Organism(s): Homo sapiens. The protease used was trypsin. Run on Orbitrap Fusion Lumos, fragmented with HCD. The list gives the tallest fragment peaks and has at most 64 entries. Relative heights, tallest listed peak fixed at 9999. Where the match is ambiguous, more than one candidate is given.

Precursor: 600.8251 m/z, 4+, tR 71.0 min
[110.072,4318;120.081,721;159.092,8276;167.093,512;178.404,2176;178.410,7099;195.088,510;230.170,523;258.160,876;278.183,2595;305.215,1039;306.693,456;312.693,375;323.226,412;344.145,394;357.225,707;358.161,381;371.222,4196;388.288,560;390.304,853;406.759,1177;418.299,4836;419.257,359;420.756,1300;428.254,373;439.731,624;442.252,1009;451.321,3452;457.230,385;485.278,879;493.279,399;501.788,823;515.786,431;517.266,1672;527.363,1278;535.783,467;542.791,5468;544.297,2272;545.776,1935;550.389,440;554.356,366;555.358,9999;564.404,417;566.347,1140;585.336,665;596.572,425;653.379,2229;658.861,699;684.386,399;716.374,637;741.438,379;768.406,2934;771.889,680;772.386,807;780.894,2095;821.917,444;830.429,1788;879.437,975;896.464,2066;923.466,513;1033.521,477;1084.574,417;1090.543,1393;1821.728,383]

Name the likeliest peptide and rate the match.
1) (+304.21)-IHWVEDLIGHQDSDK(+304.21) - 99%

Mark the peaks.
451.32: y(1), 566.35: y(2), 653.38: y(3), 768.41: y(4), 896.46: y(5), 1033.52: y(6), 517.27: y(6)^2, 1090.54: y(7), 545.78: y(7)^2, 658.86: y(9)^2, 716.37: y(10)^2, 780.89: y(11)^2, 830.43: y(12)^2, 923.47: y(13)^2, 418.30: b(1), 555.36: b(2), 278.18: b(2)^2, 741.44: b(3), 371.22: b(3)^2, 420.76: b(4)^2, 485.28: b(5)^2, 1084.57: b(6), 542.79: b(6)^2, 684.39: b(9)^2, 879.44: y(5)-NH3, 439.73: y(5)-H2O^2, 771.89: y(11)-H2O^2, 772.39: y(11)-NH3^2, 821.92: y(12)-NH3^2, 390.30: a(1), 527.36: a(2), 596.57: precursor-NH3^4, 167.09: int. GH-CO, 195.09: int. GH, 344.15: int. VED, 358.16: int. EDL, 457.23: int. VEDL, 110.07: immonium H, 159.09: immonium W, 305.22: whole tag

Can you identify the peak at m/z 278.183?
m/z 278.183, ion b(2)^2, the first 2 residues (IH), charge 2+.

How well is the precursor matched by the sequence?
Computed m/z 600.8255, giving -0.7 ppm error.